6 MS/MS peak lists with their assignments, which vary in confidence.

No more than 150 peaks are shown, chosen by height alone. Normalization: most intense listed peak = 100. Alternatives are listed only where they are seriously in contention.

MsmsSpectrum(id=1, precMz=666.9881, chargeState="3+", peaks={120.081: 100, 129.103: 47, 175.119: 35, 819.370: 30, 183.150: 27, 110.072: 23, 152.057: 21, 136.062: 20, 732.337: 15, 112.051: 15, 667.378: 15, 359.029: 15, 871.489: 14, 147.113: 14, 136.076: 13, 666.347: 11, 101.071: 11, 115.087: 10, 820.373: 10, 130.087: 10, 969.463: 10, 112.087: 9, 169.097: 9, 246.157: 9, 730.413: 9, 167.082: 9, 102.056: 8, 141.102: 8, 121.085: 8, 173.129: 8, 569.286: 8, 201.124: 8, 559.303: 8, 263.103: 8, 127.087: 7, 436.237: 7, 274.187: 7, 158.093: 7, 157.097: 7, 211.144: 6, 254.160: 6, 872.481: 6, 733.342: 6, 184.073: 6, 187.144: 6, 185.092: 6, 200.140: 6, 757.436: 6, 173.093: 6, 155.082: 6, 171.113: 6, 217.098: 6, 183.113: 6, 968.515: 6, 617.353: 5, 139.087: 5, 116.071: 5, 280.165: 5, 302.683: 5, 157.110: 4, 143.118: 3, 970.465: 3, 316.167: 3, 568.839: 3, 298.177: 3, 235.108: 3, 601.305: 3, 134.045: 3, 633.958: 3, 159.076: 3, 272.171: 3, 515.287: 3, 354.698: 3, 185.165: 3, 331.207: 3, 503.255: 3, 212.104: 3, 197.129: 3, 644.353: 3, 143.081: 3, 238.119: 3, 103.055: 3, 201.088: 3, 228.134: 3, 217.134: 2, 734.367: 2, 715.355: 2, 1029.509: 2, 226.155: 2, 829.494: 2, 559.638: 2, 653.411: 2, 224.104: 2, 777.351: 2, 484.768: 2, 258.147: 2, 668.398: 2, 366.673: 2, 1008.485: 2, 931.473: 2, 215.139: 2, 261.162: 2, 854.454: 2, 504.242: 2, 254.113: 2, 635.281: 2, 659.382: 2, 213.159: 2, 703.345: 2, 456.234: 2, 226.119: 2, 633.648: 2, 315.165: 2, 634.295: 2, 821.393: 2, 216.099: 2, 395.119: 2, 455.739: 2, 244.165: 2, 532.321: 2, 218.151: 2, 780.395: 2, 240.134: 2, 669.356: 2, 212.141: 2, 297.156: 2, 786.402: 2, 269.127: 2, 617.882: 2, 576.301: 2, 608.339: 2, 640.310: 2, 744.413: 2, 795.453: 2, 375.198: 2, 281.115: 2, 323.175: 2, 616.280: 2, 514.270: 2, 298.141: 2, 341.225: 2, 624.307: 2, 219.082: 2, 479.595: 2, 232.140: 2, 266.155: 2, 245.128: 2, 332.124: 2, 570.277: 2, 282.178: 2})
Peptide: LGFRTS[+79.9663]INPISPMEEAR at M+1 [70%]; alternatively LGFRT[+79.9663]SINPISPMEEAR at M+1 [25%]
The site of the modification is ambiguous.
Fragment matches, taking the likeliest candidate:
immonium E 102.056
immonium R-NH3 112.087
immonium F 120.081
immonium F isotope 121.085
a2 143.118
y1-H2O 157.110
y1-NH3 158.093
b2 171.113
y1 175.119
y2 246.157
PIS-H2O internal 280.165
PIS internal 298.177
y6++ 366.673
y3 375.198
b9-H3PO4++ 484.768
y4 504.242
y5 635.281
b6-H3PO4 644.353
y6 732.337
y6 isotope 733.342
b7-H3PO4 757.436
y7 819.370
y7 isotope 820.373
b8-H3PO4 871.489
b8 969.463
b8 isotope 970.465
y9 1029.509

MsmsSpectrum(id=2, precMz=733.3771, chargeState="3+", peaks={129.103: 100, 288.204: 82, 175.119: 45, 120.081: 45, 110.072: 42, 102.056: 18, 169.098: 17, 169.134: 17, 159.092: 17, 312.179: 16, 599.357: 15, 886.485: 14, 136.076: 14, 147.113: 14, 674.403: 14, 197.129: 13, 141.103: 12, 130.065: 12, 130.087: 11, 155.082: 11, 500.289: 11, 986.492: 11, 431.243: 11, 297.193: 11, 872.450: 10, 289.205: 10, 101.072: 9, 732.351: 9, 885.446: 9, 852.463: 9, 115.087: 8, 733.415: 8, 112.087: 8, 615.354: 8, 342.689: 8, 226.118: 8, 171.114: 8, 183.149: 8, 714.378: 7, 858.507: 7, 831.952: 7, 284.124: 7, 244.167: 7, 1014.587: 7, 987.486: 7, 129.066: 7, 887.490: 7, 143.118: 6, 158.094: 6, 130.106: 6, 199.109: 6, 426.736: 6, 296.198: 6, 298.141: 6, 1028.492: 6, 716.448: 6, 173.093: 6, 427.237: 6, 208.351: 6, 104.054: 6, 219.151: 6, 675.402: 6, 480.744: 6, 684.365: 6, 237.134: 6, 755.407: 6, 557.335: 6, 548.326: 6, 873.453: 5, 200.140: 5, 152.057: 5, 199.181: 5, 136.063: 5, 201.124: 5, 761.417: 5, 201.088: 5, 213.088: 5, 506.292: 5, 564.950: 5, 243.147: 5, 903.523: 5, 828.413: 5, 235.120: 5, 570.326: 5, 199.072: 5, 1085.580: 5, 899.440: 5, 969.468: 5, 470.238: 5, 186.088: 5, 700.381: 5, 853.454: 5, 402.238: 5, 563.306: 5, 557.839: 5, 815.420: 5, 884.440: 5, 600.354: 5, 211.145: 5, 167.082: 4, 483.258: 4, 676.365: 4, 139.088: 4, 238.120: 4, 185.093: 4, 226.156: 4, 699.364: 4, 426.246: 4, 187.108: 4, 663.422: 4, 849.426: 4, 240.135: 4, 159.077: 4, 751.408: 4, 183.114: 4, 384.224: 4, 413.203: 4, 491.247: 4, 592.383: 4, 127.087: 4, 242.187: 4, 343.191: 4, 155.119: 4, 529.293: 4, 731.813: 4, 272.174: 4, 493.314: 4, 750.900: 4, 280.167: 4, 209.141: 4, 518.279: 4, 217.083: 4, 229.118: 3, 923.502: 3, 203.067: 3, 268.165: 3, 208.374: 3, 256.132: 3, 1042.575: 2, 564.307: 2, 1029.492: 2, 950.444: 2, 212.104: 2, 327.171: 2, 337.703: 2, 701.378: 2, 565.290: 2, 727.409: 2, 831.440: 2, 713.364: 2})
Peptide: VFS[+79.9663]GRFPIKVNGTDVPDLR at M+1 [98%]
Fragment matches:
immonium R-NH3 112.087
immonium F 120.081
y1-NH3 158.094
y1 175.119
a2 219.151
y2 288.204
y2 isotope 289.205
TDVP internal 413.203
y4-NH3 483.258
y4 500.289
b5-H3PO4 529.293
b10-H3PO4++ 557.335
b10-H3PO4++ isotope 557.839
y5 599.357
b6-H3PO4 676.365
precursor-H3PO4+++ 700.381
y6 714.378
b14-H3PO4++ 750.900
b14-H3PO4++ isotope 751.408
y7 815.420
b15++ 849.426
y8 872.450
y8 isotope 873.453
b8-H3PO4 886.485
b8-H3PO4 isotope 887.490
y9-NH3 969.468
y9 986.492
b9-H3PO4 1014.587

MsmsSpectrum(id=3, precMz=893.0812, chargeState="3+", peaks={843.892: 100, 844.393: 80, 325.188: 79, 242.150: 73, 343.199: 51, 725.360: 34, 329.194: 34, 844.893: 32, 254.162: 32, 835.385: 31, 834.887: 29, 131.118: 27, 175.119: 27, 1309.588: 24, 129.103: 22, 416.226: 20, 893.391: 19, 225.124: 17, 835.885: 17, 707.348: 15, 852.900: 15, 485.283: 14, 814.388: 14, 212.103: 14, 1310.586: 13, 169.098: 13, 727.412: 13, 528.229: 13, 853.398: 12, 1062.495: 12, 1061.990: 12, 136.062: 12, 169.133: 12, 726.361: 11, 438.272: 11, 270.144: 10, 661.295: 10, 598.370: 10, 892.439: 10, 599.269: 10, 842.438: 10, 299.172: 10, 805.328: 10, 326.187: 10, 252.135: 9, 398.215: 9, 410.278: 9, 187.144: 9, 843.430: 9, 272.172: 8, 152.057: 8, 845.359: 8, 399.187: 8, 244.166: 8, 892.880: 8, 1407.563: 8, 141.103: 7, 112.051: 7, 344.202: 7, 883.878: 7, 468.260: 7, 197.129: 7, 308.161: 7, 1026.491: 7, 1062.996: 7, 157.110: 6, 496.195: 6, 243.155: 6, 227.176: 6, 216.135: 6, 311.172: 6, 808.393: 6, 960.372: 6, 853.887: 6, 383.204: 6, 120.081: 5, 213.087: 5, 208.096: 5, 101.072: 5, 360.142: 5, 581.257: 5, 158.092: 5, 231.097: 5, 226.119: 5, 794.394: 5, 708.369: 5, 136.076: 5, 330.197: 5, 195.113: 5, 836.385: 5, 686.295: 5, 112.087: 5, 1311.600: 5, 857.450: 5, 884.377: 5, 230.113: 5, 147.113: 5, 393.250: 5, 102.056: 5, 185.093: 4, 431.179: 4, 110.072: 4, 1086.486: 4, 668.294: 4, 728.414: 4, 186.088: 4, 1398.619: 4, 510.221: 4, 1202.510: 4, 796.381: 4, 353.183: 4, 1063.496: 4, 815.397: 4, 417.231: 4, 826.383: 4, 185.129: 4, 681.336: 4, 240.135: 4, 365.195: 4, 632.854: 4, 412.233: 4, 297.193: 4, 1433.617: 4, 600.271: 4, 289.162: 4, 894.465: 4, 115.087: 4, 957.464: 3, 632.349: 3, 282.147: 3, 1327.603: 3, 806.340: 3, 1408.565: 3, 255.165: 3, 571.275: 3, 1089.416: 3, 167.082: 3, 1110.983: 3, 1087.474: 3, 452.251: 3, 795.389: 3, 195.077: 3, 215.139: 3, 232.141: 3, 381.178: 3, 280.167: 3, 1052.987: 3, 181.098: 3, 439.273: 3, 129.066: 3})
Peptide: LQTIPATEEASKPSGMET[+79.9663]PPDSPGR at M+1 [75%]; alternatively LQTIPATEEASKPS[+79.9663]GMETPPDSPGR at M+1 [5%]
The site of the modification is ambiguous.
Fragment matches, taking the likeliest candidate:
immonium Q 101.072
immonium E 102.056
immonium R-NH3 112.087
y1-H2O 157.110
y1-NH3 158.092
y1 175.119
b2-NH3 225.124
y2 232.141
b2 242.150
b2 isotope 243.155
PAT-H2O internal 252.135
PAT internal 270.144
b3-H2O 325.188
y3 329.194
y3 isotope 330.197
b3 343.199
b3 isotope 344.202
TEE internal 360.142
y4-H2O 398.215
PATE internal 399.187
y4 416.226
y4 isotope 417.231
ATEE internal 431.179
b4-H2O 438.272
b4-H2O isotope 439.273
PATEE internal 528.229
PATEEA internal 599.269
PATEEA internal isotope 600.271
y7-H2O 707.348
y7 725.360
y7 isotope 726.361
y8-H3PO4 808.393
y21-H3PO4++ 1061.990
y21-H3PO4++ isotope 1062.495
y21-H3PO4++ 2nd isotope 1062.996
y21-H3PO4++ 3rd isotope 1063.496
y21++ 1110.983
y13-H3PO4 1309.588
y13-H3PO4 isotope 1310.586
y13-H3PO4 2nd isotope 1311.600
y13 1407.563
y13 isotope 1408.565

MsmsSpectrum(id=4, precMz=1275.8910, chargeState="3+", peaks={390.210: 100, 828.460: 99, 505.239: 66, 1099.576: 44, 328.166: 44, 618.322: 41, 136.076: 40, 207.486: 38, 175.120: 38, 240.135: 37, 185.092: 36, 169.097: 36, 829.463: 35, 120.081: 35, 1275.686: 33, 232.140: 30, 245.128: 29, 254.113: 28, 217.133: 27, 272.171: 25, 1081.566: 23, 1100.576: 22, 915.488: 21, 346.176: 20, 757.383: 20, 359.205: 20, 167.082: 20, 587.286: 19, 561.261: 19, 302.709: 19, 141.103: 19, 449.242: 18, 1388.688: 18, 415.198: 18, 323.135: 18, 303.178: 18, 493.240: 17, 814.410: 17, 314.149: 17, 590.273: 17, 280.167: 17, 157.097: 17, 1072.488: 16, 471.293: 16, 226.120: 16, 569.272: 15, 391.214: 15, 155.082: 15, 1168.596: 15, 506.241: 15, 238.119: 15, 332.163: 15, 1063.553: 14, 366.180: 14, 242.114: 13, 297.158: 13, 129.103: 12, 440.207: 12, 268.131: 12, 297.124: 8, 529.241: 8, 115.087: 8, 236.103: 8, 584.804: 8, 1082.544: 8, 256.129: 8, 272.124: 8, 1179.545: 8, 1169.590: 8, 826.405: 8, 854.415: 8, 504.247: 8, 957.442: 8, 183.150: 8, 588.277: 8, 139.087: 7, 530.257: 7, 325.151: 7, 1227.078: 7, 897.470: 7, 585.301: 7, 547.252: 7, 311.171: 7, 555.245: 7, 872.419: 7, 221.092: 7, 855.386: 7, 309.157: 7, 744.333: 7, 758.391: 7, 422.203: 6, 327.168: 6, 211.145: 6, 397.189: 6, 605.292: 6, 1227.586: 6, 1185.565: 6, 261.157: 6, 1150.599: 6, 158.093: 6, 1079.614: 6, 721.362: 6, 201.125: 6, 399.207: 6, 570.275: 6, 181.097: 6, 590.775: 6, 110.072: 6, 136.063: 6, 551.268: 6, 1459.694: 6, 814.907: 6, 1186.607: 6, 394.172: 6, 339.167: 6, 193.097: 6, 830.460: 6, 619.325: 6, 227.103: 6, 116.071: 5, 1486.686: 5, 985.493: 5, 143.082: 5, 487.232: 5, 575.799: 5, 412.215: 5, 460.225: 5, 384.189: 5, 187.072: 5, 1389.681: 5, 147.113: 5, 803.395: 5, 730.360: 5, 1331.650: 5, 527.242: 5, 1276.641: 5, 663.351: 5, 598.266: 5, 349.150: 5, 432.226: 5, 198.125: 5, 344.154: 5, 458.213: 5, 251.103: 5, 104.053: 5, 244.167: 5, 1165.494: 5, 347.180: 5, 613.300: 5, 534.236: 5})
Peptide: ATSPFTPTS[+79.9663]PFSYGGYSPSSPAAGYS[+79.9663]PSSPLLDSAGR at M+1 [35%]; alternatively ATSPFTPTSPFSYGGYS[+79.9663]PSSPAAGYS[+79.9663]PSSPLLDSAGR at M+1 [15%]; alternatively ATSPFTPTSPFSYGGYSPSS[+79.9663]PAAGYS[+79.9663]PSSPLLDSAGR at M+1 [15%]; alternatively ATSPFTPTSPFS[+79.9663]YGGYSPSSPAAGYS[+79.9663]PSSPLLDSAGR at M+1 [5%]
The site of the modification is ambiguous.
Fragment matches, taking the likeliest candidate:
AA-CO internal 115.087
immonium F 120.081
immonium Y 136.076
PA-CO internal 141.103
AA internal 143.082
b2-H2O 155.082
SP-CO internal 157.097
y1-NH3 158.093
SP-H2O internal 167.082
PA internal 169.097
y1 175.120
PL-CO internal 183.150
SP internal 185.092
YG-CO internal 193.097
PL internal 211.145
PF-CO internal 217.133
YG internal 221.092
y2 232.140
SPA-H2O internal 238.119
PAA internal 240.135
b3-H2O 242.114
PF internal 245.128
SY internal 251.103
SPS-H2O internal 254.113
SPA internal 256.129
SPS internal 272.124
PAAG internal 297.158
y3 303.178
SPF-H2O internal 314.149
SPAA internal 327.168
PFT-H2O internal 328.166
SPF internal 332.163
b4-H2O 339.167
PFT internal 346.176
PFT internal isotope 347.180
y4 390.210
y4 isotope 391.214
y9-H2O++ 449.242
y5-H2O 487.232
b5 504.247
y5 505.239
y5 isotope 506.241
y12-H3PO4++ 584.804
y12-H3PO4++ isotope 585.301
b6-H2O 587.286
b6 605.292
y6 618.322
y6 isotope 619.325
y15-H3PO4++ 730.360
b8 803.395
y17-H3PO4++ 814.410
y17-H3PO4++ isotope 814.907
y8 828.460
y8 isotope 829.463
y8 2nd isotope 830.460
b9-H3PO4 872.419
y9-H2O 897.470
y9 915.488
y10-NH3 985.493
y11-H2O 1081.566
y11-NH3 1082.544
y11 1099.576
y11 isotope 1100.576
y12-H3PO4 1168.596
y12-H3PO4 isotope 1169.590
y13-H3PO4 1331.650
y14-H3PO4 1388.688
y14-H3PO4 isotope 1389.681

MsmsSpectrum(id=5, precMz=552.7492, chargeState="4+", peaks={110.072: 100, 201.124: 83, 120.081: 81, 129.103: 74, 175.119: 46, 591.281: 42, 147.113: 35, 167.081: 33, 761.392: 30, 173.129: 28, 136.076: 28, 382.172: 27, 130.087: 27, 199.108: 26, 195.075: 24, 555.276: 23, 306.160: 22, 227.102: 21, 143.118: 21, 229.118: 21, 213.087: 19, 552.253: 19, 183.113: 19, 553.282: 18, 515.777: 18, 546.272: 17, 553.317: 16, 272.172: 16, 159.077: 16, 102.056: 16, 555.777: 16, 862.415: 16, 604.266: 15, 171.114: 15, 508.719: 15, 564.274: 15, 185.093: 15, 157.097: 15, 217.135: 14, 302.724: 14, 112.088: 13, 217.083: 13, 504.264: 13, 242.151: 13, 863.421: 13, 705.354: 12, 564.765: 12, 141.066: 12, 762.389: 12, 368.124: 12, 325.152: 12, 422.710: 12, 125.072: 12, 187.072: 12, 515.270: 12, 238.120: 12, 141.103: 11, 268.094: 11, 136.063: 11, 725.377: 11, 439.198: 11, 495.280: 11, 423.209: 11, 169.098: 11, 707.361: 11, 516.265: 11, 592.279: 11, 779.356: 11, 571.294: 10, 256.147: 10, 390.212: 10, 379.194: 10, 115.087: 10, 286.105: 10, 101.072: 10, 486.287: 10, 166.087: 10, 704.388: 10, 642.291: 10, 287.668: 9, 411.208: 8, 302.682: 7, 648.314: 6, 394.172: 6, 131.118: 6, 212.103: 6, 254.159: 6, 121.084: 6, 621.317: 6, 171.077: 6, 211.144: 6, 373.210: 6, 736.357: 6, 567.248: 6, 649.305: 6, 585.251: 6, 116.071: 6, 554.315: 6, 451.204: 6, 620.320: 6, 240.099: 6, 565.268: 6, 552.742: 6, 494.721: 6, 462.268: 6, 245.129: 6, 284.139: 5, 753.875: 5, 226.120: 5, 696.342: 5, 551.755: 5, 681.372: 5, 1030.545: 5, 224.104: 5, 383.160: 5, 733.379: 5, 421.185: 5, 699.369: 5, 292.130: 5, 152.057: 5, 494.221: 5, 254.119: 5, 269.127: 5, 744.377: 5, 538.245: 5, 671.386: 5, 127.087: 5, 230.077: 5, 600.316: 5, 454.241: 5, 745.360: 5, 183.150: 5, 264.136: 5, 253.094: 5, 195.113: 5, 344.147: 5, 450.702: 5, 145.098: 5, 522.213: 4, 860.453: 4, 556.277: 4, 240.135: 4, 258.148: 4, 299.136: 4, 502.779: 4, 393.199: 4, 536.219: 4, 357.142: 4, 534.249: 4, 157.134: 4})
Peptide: DLDTSAPSGGVGGGRPSSS[+79.9663]TGHK at M+1 [15%]; alternatively DLDTSAPSGGVGGGRPSS[+79.9663]STGHK at M+1 [15%]; alternatively DLDTSAPSGGVGGGRPSSST[+79.9663]GHK at M+1 [15%]; alternatively DLDTSAPSGGVGGGRPS[+79.9663]SSTGHK at M+1 [15%]
The site of the modification is ambiguous.
Fragment matches, taking the likeliest candidate:
immonium H 110.072
immonium R-NH3 112.088
y1-H2O 129.103
y1-NH3 130.087
y1 147.113
a2 201.124
b2 229.118
PSGG internal 299.136
b3 344.147
y10-H2O++ 538.245
y12-H3PO4++ 555.276
y12-H3PO4++ isotope 555.777
y12-H3PO4++ 2nd isotope 556.277
y11-NH3++ 567.248
b6-H2O 585.251
y12++ 604.266
y16-H3PO4++ 705.354
y17-H3PO4++ 753.875

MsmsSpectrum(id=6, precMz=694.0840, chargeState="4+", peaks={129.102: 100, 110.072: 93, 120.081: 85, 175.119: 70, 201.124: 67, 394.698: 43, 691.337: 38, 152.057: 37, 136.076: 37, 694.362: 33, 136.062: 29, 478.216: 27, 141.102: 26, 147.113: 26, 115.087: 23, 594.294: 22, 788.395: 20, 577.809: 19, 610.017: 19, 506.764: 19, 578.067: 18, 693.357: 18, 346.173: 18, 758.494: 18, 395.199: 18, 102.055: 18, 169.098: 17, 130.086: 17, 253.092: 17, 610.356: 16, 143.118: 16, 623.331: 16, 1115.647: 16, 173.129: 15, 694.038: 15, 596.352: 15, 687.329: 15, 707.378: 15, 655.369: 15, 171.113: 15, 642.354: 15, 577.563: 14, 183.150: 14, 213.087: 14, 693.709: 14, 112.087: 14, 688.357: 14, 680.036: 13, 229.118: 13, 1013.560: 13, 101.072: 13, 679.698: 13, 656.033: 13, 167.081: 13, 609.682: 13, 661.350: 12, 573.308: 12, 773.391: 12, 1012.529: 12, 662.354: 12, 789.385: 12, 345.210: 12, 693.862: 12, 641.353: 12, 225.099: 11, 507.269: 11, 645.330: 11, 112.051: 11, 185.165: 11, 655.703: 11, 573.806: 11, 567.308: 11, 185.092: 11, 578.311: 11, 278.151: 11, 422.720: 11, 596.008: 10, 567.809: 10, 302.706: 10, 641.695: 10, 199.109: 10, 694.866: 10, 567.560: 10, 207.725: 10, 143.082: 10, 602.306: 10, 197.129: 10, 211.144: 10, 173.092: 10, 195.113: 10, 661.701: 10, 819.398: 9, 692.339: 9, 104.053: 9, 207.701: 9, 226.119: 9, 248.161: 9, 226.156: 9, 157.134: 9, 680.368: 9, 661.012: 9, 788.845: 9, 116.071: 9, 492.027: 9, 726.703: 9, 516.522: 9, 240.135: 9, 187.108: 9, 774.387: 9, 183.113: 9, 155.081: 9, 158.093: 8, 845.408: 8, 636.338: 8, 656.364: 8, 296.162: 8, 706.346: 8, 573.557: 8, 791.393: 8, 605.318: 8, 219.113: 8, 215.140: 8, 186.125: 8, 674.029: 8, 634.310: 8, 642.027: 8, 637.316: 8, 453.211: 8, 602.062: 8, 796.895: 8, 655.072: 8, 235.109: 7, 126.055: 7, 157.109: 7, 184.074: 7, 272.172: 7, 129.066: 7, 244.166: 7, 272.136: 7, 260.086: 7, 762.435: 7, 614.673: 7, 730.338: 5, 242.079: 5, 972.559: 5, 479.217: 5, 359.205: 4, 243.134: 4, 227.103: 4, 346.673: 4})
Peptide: RDHSPPTPPPHY[+79.9663]NLPPTPPSGSTSR at M+1 [40%]; alternatively RDHS[+79.9663]PPTPPPHYNLPPTPPSGSTSR at M+1 [15%]
The site of the modification is ambiguous.
Fragment matches, taking the likeliest candidate:
immonium H 110.072
immonium R-NH3 112.087
immonium Y 136.076
y1-H2O 157.109
y1-NH3 158.093
y1 175.119
b2 272.136
PPT-H2O internal 278.151
PPT internal 296.162
y7++ 346.173
y7++ isotope 346.673
y8++ 394.698
y8++ isotope 395.199
b4-H2O 478.216
b4-H2O isotope 479.217
y6 594.294
y7 691.337
y7 isotope 692.339
y8 788.395
b13++ 788.845
b7 791.393

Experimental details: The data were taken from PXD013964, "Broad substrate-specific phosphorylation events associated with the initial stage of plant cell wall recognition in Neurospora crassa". Organism of origin: Neurospora crassa. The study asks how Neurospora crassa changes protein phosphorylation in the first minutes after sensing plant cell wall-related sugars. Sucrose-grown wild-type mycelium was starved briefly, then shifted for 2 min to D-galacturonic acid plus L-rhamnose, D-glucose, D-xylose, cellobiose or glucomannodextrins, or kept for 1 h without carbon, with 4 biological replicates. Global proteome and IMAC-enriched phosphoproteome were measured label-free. Enzymatic digestion was performed using trypsin. The instrument in this experiment was Q Exactive.